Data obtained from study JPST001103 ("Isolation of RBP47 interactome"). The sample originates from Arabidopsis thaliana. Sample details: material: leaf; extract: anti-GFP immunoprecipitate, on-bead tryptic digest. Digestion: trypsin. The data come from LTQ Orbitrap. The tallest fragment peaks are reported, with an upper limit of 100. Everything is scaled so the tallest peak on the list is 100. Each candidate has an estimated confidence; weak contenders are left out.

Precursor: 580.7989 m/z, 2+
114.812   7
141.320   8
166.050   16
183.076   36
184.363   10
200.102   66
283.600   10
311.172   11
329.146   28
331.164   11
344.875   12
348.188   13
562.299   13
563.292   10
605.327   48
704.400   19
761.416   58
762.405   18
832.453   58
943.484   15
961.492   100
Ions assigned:
348.19	y3 +NSK
605.33	y6 +SGL
704.40	y7 +V
761.42	y8 +G
832.45	y9 +A
961.49	y10 +E
200.10	b2 +AQ
329.15	b3 +E
331.16	y3-NH3
943.48	y10-H2O
183.08	b2-NH3
Candidate sequences: {"AQEAGVSGLNSK": "99%"}
Mods: none
Elemental formula: C47H81N15O19
Monoisotopic mass: 1159.5833 Da
Precursor error: -0.1 ppm
Share of listed intensity explained: 80%